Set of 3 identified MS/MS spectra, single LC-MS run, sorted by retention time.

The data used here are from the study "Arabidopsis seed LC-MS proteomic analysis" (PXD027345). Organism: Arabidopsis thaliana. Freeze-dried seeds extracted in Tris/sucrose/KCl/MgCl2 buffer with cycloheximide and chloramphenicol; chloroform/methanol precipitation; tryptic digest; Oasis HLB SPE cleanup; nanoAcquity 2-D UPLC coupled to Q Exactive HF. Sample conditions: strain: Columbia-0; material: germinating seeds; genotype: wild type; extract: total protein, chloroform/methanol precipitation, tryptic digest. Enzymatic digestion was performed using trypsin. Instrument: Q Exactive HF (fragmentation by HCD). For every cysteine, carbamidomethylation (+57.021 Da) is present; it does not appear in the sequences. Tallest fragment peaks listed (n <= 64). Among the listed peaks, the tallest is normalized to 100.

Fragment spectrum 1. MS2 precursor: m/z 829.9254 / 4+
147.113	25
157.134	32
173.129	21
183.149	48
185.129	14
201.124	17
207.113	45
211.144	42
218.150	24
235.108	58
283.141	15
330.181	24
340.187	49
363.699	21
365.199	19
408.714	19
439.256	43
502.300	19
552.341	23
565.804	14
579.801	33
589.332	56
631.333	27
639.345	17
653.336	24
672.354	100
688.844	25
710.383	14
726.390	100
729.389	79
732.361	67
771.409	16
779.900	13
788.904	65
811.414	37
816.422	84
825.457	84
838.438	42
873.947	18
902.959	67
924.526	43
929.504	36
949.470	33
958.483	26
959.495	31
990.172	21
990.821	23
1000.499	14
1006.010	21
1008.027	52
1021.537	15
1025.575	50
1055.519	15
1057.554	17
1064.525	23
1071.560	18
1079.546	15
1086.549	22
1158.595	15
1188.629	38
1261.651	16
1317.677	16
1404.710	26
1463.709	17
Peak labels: 147.113 y(1) +K | 218.150 y(2) +A | 502.300 y(5) +GQV | 589.332 y(6) +S | 726.390 y(7) +H | 363.699 y(7)²⁺ | 825.457 y(8) +V | 924.526 y(9) +V | 1025.575 y(10) +T | 1188.629 y(11) +Y | 1317.677 y(12) +E | 1404.710 y(13) +S | 949.470 y(18)²⁺ | 1006.010 y(19)²⁺ +L | 1079.546 y(20)²⁺ +F | 990.172 y(27)³⁺ | 235.108 b(2) +FS | 1021.537 b(9) | 1158.595 b(10) +H | 579.801 b(10)²⁺ | 653.336 b(11)²⁺ +F | 1064.525 b(19)²⁺ | 1000.499 b(27)³⁺ | 201.124 y(2)-NH3 | 330.181 b(3)-H2O | 729.389 b(13)-H2O²⁺ | 779.900 b(14)-H2O²⁺ | 873.947 b(16)-H2O²⁺ | 1055.519 b(19)-H2O²⁺ | 207.113 a(2) | 183.149 int(PI-CO) | 211.144 int(PI)
Sequence: FSIN[Deamidated]GKPIYHFLGTSTFSEYTVVHSGQVAK as its M+1 isotope, probability 90%
Monoisotopic mass: 3314.6612 Da
Matched intensity: 50%
Bonds covered: 18 of 29
Precursor neutral mass: 3315.672 Da (M+1 peak)
Order not fixed by the main ion series: F1-S2, N4-Y9, G13-F17, G26-Q27

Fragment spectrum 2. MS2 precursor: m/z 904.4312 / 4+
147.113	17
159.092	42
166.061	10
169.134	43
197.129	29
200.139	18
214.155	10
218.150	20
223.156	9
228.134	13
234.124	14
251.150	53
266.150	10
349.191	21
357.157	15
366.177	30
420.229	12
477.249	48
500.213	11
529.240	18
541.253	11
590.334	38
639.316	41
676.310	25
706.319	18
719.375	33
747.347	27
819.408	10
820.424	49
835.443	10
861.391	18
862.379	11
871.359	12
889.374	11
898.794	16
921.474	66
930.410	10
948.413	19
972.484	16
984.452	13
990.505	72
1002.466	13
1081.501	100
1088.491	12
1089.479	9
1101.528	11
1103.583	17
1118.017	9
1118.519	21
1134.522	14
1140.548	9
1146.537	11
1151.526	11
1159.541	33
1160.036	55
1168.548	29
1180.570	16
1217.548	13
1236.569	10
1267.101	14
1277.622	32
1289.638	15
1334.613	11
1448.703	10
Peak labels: 147.113 y(1) +K | 218.150 y(2) +A | 349.191 y(3) +M | 420.229 y(4) +A | 477.249 y(5) +G | 590.334 y(6) +L | 719.375 y(7) +E | 820.424 y(8) +T | 921.474 y(9) +T | 1081.501 y(10) +C | 541.253 y(10)²⁺ | 1180.570 y(11) +V | 1277.622 y(12) +P | 639.316 y(12)²⁺ | 251.150 b(2) +LH | 366.177 b(3) +D | 529.240 b(4) +Y | 676.310 b(5) +F | 747.347 b(6) +A | 861.391 b(7) +N | 948.413 b(8) +S | 1334.613 b(11) +WTV | 1118.017 b(19)²⁺ | 1168.548 b(20)²⁺ +T | 200.139 y(2)-H2O | 930.410 b(8)-H2O | 1217.548 b(10)-H2O | 1159.541 b(20)-H2O²⁺ | 1160.036 b(20)-NH3²⁺ | 223.156 a(2) | 169.134 int(PV-CO) | 197.129 int(PV) | 357.157 int(PVC) | 159.092 immonium W | 1118.519 b(19)²⁺ 13C
Sequence: LHDYFANSWTVLFSHPGDFTPVCTTELGAMAK as its M+2 isotope, probability 99%
Monoisotopic mass: 3611.6854 Da
Matched intensity: 71%
Bonds covered: 21 of 31
Precursor neutral mass: 3613.696 Da (M+2 peak)
Order not fixed by the main ion series: L1-H2, W9-V11, L12-F19

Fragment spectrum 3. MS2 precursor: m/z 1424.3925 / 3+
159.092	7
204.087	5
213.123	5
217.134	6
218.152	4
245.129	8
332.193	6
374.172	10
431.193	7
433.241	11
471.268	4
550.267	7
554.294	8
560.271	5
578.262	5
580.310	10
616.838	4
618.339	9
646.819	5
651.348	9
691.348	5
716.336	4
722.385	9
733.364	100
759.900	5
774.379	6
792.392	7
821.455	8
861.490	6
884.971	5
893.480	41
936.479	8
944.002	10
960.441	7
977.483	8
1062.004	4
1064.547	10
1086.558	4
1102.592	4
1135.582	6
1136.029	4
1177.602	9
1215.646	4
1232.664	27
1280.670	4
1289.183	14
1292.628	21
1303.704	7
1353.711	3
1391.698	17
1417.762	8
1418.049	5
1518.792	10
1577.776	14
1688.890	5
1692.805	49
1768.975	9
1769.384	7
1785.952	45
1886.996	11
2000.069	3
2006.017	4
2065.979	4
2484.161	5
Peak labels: 218.152 y(2) +AK | 332.193 y(3) +N | 433.241 y(4) +T | 580.310 y(5) +F | 651.348 y(6) +A | 722.385 y(7) +A | 821.455 y(8) +V | 936.479 y(9) +D | 1232.664 y(12) +PAK | 616.838 y(12)²⁺ | 1303.704 y(13) +A | 1518.792 y(15) +TN | 759.900 y(15)²⁺ | 1688.890 y(17) +GL | 1785.952 y(18) +P | 893.480 y(18)²⁺ | 1886.996 y(19) +T | 944.002 y(19)²⁺ | 2000.069 y(20) +L | 1102.592 y(22)²⁺ +GF | 1289.183 y(25)²⁺ +PFE | 471.268 b(4) | 618.339 b(5) +F | 733.364 b(6) +D | 977.483 b(8) +PF | 1177.602 b(10) +SL | 1292.628 b(11) +D | 646.819 b(11)²⁺ | 1391.698 b(12) +V | 1577.776 b(13) +W | 1692.805 b(14) +D | 2065.979 b(17) +PFE | 1062.004 b(18)²⁺ +G | 1215.646 y(12)-NH3 | 884.971 y(18)-NH3²⁺ | 1280.670 y(25)-NH3²⁺ | 716.336 b(6)-NH3 | 1418.049 parent-NH3³⁺ | 217.134 int(PF-CO) | 245.129 int(PF) | 374.172 int(PFE) | 431.193 int(PFEG) | 554.294 int(PGLTNA) | 560.271 int(PFSLD) | 578.262 int(PFEGF) | 691.348 int(PFEGFL) | 159.092 immonium W
Sequence: RTNVFDPFSLDVWDPFEGFLTPGLTNAPAKDVAAFTNAK as its M+2 isotope, probability 99%
Monoisotopic mass: 4268.1219 Da
Matched intensity: 85%
Bonds covered: 26 of 38
Precursor neutral mass: 4270.156 Da (M+2 peak)
Order not fixed by the main ion series: R1-V4, P7-F8, S9-L10, P15-E17, G23-L24, T25-N26, P28-K30, A38-K39